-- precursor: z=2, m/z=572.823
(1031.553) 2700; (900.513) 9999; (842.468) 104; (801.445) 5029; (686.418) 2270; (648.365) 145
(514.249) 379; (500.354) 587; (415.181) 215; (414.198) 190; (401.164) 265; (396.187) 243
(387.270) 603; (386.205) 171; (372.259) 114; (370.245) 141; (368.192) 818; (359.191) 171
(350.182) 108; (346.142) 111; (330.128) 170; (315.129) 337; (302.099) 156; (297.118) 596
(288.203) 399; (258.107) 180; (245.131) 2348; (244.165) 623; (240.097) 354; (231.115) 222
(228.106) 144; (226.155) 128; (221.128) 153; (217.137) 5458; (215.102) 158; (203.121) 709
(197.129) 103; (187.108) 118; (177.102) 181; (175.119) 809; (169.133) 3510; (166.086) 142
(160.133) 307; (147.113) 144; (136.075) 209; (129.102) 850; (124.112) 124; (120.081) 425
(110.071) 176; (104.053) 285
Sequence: IMVDDAIVIR
Estimated probability: 99%
PTMs: none
Calculated mass: 1143.6322 Da
Matched intensity: 75%
Bond coverage: 8 of 9
Residues the ladder does not order: D5-A6
Ions assigned:
(1031.553) 2700 "y9"; (900.513) 9999 "y8"; (842.468) 104 "?"; (801.445) 5029 "y7"; (686.418) 2270 "y6"; (648.365) 145 "?"
(514.249) 379 "?"; (500.354) 587 "y4"; (415.181) 215 "int(DDAI)"; (414.198) 190 "?"; (401.164) 265 "int(VDDA)"; (396.187) 243 "?"
(387.270) 603 "y3"; (386.205) 171 "?"; (372.259) 114 "?"; (370.245) 141 "y3-NH3"; (368.192) 818 "?"; (359.191) 171 "?"
(350.182) 108 "?"; (346.142) 111 "int(MVD)"; (330.128) 170 "int(VDD)"; (315.129) 337 "?"; (302.099) 156 "int(DDA)"; (297.118) 596 "?"
(288.203) 399 "y2"; (258.107) 180 "?"; (245.131) 2348 "b2"; (244.165) 623 "?"; (240.097) 354 "?"; (231.115) 222 "int(MV)"
(228.106) 144 "?"; (226.155) 128 "?"; (221.128) 153 "?"; (217.137) 5458 "a2"; (215.102) 158 "int(VD)"; (203.121) 709 "int(MV-CO)"
(197.129) 103 "?"; (187.108) 118 "int(VD-CO)"; (177.102) 181 "?"; (175.119) 809 "y1"; (169.133) 3510 "?"; (166.086) 142 "?"
(160.133) 307 "?"; (147.113) 144 "?"; (136.075) 209 "?"; (129.102) 850 "?"; (124.112) 124 "?"; (120.081) 425 "?"
(110.071) 176 "?"; (104.053) 285 "immonium M"

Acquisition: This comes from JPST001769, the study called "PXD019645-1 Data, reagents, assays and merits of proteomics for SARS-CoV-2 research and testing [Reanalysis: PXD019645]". Enzyme used for proteolysis: trypsin. Spectra from Orbitrap Fusion Lumos.